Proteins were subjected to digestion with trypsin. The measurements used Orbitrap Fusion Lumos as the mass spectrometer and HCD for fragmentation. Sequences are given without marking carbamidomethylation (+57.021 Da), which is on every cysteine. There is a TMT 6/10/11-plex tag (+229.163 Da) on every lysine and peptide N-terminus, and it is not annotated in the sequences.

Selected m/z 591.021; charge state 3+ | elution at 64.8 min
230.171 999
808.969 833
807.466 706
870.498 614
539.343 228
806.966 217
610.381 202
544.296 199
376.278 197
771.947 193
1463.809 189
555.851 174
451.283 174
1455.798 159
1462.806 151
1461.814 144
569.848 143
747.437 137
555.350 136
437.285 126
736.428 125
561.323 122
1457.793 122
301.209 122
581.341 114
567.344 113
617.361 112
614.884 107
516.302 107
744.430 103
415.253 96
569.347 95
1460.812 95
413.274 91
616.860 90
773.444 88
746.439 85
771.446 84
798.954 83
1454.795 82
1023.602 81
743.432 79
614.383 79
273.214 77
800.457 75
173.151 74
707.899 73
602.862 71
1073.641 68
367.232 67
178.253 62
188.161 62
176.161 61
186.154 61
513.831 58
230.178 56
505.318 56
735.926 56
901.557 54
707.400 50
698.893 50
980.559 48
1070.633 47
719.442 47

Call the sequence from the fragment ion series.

For precursor m/z 591.021 and charge 3+: neutral mass 1770.041 Da.

Series: y; read from: C-terminus; start: water plus a proton (19.018):
y1 376.278: +357.260 = K(+229.16)
y2 539.343: +163.065 = Y
y3 610.381: +71.038 = A
y4 773.444: +163.063 = Y
y5 870.498: +97.054 = P
Mass difference, last y ion to MH+: 900.55 = unidentified residues

b ladder from the N-terminus, baseline proton = 1.007:
b1 301.209: +300.202 = A with the terminal +229.16
b2 415.253: +114.044 = N
b3 544.296: +129.043 = E
b4 901.557: +357.261 = K(+229.16)

The matched sequence, ANEKPYAYK, has a theoretical mass of 1770.028 Da.

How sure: confident
Explained peaks: y1 376.278 | y2 539.343 | y3 610.381 | y4 773.444 | y5 870.498 | y6^2 614.383 | y8^2 735.926 | b1 301.209 | b2 415.253 | b3 544.296 | b4 901.557 | b4^2 451.283 | b6^2 581.341 | b7^2 616.860 | a1 273.214 | a3 516.302 | intact tag 230.171 | y6^2 13C 614.884 | b7^2 13C 617.361